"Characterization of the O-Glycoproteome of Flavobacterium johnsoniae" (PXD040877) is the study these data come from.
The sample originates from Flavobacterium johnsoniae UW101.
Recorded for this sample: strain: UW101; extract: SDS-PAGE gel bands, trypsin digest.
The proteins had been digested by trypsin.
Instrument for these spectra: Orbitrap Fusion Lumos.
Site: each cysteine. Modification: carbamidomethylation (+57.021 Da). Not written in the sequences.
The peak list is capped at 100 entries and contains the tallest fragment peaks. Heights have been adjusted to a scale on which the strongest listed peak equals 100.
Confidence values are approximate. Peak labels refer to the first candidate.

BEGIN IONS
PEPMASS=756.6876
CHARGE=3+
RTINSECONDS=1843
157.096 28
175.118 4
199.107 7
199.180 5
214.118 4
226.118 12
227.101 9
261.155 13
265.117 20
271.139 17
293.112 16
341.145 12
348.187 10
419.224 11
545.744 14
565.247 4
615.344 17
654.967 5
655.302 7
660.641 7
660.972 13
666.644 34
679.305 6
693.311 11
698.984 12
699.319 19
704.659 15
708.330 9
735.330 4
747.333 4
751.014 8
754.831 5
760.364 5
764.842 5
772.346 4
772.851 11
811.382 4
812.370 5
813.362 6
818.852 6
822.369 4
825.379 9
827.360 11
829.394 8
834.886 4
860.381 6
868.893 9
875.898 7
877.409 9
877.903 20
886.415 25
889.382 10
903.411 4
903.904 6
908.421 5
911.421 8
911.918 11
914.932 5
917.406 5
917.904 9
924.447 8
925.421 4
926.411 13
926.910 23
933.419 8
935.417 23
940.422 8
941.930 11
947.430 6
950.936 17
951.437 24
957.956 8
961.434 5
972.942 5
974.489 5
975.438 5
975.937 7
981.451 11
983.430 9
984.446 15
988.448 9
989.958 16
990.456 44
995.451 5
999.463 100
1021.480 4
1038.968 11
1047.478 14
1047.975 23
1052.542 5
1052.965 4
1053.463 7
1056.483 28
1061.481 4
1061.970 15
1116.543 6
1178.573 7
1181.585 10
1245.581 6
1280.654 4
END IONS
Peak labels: none made
Ranking: unassigned
Precursor neutral mass: 2267.041 Da